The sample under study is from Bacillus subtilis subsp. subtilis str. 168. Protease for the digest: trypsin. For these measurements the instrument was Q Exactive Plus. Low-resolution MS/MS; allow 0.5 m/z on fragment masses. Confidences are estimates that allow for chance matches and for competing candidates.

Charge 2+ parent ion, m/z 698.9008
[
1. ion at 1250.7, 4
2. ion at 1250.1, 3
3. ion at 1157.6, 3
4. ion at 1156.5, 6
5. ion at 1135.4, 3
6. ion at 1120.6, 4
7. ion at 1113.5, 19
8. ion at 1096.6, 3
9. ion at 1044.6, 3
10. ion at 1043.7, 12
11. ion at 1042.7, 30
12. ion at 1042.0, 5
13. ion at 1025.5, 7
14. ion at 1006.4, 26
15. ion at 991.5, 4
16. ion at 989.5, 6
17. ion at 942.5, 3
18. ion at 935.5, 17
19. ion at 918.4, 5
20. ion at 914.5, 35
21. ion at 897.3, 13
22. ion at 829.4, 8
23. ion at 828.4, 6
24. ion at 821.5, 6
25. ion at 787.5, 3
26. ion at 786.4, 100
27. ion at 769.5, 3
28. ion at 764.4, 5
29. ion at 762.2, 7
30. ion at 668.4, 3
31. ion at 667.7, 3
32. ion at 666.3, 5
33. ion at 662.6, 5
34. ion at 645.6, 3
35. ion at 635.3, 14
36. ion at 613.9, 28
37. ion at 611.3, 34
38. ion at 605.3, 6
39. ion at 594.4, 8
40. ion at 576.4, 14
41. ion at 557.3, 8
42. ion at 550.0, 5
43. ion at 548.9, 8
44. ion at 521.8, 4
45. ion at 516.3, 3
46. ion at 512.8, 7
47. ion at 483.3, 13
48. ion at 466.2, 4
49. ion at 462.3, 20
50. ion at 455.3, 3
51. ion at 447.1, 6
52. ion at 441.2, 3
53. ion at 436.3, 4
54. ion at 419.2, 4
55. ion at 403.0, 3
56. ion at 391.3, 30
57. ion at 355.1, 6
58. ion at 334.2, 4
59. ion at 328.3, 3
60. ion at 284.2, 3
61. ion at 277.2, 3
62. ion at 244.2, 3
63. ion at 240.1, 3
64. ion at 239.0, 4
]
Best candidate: AVIAQQPINAPFK (prob. 99%)
PTMs: none; Molecular formula: C65H105N17O17; Calculated monoisotopic mass: 1395.7874 Da; Bonds covered: 9 of 12; Stretches of unproven order: A1-V2, P7-I8, P11-F12
Labelled peaks: 277.2 y(2)-NH3; 284.2 b(3); 391.3 y(3); 455.3 a(5); 462.3 y(4); 466.2 b(5)-NH3; 483.3 b(5); 521.8 y(9)^2+; 557.3 y(10)^2+; 576.4 y(5); 611.3 b(6); 613.9 y(11)^2+; 769.5 y(7)-NH3; 786.4 y(7); 787.5 y(7) isotope; 821.5 b(8); 914.5 y(8); 918.4 b(9)-NH3; 935.5 b(9); 989.5 b(10)-NH3; 1006.4 b(10); 1025.5 y(9)-NH3; 1042.7 y(9); 1043.7 y(9) isotope; 1096.6 y(10)-NH3; 1113.5 y(10); 1250.7 b(12)